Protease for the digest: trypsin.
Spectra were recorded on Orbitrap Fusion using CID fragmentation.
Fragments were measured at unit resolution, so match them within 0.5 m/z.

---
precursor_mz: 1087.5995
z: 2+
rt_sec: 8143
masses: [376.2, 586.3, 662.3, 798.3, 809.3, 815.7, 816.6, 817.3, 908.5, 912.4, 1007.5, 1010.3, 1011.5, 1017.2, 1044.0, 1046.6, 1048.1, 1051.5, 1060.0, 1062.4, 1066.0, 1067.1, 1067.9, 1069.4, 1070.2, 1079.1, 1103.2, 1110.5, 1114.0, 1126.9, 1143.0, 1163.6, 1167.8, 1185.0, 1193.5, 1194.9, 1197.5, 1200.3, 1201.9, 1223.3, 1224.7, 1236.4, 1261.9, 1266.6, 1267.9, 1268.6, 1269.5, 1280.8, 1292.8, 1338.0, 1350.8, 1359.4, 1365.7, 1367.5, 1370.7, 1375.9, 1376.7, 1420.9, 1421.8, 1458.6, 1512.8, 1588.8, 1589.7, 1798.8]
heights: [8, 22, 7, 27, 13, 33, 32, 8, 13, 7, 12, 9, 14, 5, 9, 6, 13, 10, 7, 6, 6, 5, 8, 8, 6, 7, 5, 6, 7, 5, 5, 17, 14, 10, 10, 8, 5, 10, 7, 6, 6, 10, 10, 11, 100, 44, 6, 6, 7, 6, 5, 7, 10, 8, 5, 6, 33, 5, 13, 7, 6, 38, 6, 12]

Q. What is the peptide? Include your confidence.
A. [TMT6plex]-NLEPDNVGVVVFGNDK[TMT6plex] - near certain, 99%

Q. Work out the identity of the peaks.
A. y1 376.2 | b3 586.3 | y4 662.3 | b5 798.3 | y5 809.3 | y6 908.5 | b6 912.4 | y7 1007.5 | b7 1011.5 | b8-NH3 1051.5 | y9 1163.6 | b9 1167.8 | b10 1266.6 | b11 1365.7 | y11 1376.7 | b12 1512.8 | y13 1588.8 | y13+i 1589.7 | b15 1798.8

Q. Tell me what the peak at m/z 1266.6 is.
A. What appears at m/z 1266.6 is b10, namely the first 10 residues (NLEPDNVGVV), charge 1+.

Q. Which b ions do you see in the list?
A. b3, b5, b6, b7, b9, b10, b11, b12 and b15.

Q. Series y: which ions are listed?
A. y1, y4, y5, y6, y7, y9, y11 and y13.

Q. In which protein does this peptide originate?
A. ATP synthase F(1) complex subunit alpha, mitochondrial (ATP5F1A, P25705), residues 108 to 123.